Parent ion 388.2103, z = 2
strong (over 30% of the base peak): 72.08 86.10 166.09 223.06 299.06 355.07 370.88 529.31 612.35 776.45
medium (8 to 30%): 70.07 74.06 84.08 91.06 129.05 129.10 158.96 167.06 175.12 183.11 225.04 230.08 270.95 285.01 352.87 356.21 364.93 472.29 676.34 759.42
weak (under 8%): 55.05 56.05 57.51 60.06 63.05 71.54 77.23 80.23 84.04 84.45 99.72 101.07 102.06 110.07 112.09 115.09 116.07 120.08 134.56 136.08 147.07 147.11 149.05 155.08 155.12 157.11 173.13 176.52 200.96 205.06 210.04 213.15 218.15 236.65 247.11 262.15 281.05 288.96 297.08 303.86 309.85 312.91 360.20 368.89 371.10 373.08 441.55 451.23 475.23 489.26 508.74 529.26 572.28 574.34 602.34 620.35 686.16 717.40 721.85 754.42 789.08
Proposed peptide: VM[+15.9949]GPISR (99%)
Elemental formula: C32H58N10O10S; Precursor mass error: +0.3 ppm; Backbone bonds with an ion: 5 of 6; Source protein: Putative quinoprotein glucose/ sorbosone dehydrogenase (NVIE_005600, A0A060HHD1); Protein positions: 292-298; Observed mass: 774.406 Da; Stretches of unproven order: P4-I5
Interpreted peaks:
| m/z | ion |
|---|---|
| 70.07 | imm. P |
| 72.08 | imm. V |
| 86.10 | imm. L/I |
| 112.09 | imm. R-NH3 |
| 157.11 | y1-H2O |
| 175.12 | y1 |
| 183.11 | b2-CH4SO |
| 236.65 | y4²⁺ |
| 247.11 | b2 |
| 262.15 | y2 |
| 356.21 | parent-CH4SO²⁺ |
| 472.29 | y4 |
| 529.31 | y5 |
| 612.35 | y6-CH4SO |
| 676.34 | y6 |

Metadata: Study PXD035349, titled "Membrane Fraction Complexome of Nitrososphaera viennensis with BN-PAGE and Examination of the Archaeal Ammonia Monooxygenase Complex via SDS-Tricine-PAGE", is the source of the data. Sample source (organism): Nitrososphaera viennensis EN76. Sample conditions: strain: EN76; material: membrane fraction; medium: freshwater medium with ammonium chloride and pyruvate; setting: continuous bioreactor culture; extract: n-dodecyl-beta-D-maltoside solubilised membrane proteins, gel bands. Digestion was done with trypsin. Note that the instrument was Q Exactive HF. Where isotope peaks gave a fragment's charge, it was converted to its singly charged m/z.